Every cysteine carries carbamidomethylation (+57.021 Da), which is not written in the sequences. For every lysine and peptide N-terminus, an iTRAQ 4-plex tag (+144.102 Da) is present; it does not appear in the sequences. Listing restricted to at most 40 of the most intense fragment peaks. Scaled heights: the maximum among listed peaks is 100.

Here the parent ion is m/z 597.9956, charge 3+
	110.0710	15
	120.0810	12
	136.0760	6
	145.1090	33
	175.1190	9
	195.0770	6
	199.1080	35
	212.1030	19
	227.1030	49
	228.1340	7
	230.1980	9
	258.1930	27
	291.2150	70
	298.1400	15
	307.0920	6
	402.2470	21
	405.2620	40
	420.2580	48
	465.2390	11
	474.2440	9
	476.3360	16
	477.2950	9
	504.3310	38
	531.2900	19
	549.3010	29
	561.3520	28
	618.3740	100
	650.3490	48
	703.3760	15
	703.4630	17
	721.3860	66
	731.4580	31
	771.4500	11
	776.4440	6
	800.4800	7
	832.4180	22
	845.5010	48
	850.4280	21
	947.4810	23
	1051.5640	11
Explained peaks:
| m/z | ion |
|---|---|
| 291.22 | y1 +K |
| 420.26 | y2 +E |
| 549.30 | y3 +E |
| 650.35 | y4 +T |
| 721.39 | y5 +A |
| 850.43 | y6 +E |
| 947.48 | y7 +P |
| 474.24 | y7(2+) |
| 258.19 | b1 +I |
| 405.26 | b2 +F |
| 504.33 | b3 +V |
| 561.35 | b4 +G |
| 618.37 | b5 +G |
| 731.46 | b6 +L |
| 845.50 | b7 +N |
| 402.25 | y2-H2O |
| 531.29 | y3-H2O |
| 703.38 | y5-H2O |
| 832.42 | y6-H2O |
| 465.24 | y7-H2O(2+) |
| 230.20 | a1 |
| 476.34 | a3 |
| 703.46 | a6 |
| 199.11 | internal PE-CO |
| 212.10 | internal NP |
| 227.10 | internal PE |
| 228.13 | internal LN |
| 298.14 | internal PEA |
| 120.08 | imm. F |
| 145.11 | cleaved tag |
Top candidate: IFVGGLNPEATEEK - 0.99
Modified residues: only the fixed ones | Chemical formula: C75[13C]6H130N18[15N]2O25 | Calculated mass: 1790.9658 Da | Cleavages seen: 13 of 13 | Precursor neutral mass: 1790.965 Da | Residues the ladder does not order: none

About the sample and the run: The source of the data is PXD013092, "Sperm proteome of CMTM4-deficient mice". This sample is of Mus musculus origin. Sample conditions: material: sperm; itraq mix: Cmtm4 knockout and wild type. The enzyme used for digestion was trypsin. Spectrometer: Q Exactive.